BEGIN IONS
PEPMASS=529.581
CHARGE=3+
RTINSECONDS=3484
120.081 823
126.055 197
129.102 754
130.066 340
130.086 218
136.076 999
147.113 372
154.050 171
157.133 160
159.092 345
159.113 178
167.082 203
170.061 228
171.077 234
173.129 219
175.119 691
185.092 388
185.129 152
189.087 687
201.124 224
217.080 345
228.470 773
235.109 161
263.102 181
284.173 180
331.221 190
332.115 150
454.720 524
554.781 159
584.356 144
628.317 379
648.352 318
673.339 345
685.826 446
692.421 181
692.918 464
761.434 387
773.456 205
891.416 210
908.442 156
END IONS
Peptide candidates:
1. SEDFSLPAYMDRR (0.99)
Modified residues: none
Chemical formula: C68H103N19O23S
Bond coverage: 6 of 12
Protein match: Cytochrome c oxidase subunit 4 isoform 1, mitochondrial (COX4I1, P13073)
Protein positions: 30-42
Measured neutral mass: 1585.721 Da
Residues whose order the peaks leave open: S1-E2, S5-L6, P7-D11
Labelled peaks: 175.119 [y1], 331.221 [y2], 908.442 [y7], 454.720 [y7²⁺], 554.781 [y9²⁺], 628.317 [y10²⁺], 685.826 [y11²⁺], 217.080 [b2], 332.115 [b3], 891.416 [y7-NH3], 189.087 [a2], 173.129 [int SL-CO], 201.124 [int SL], 235.109 [int FS], 263.102 [int DF], 120.081 [F immonium], 136.076 [Y immonium]

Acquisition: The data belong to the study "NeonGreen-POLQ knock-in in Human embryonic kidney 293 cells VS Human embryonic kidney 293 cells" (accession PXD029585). Origin (species): Homo sapiens. Sample details: strain: HEK-293T; material: nuclear extract; extract: mNeonGreen-Trap immunoprecipitation. The proteins were cleaved with trypsin. The mass spectrometer used was Orbitrap Exploris 480, with HCD as the fragmentation method.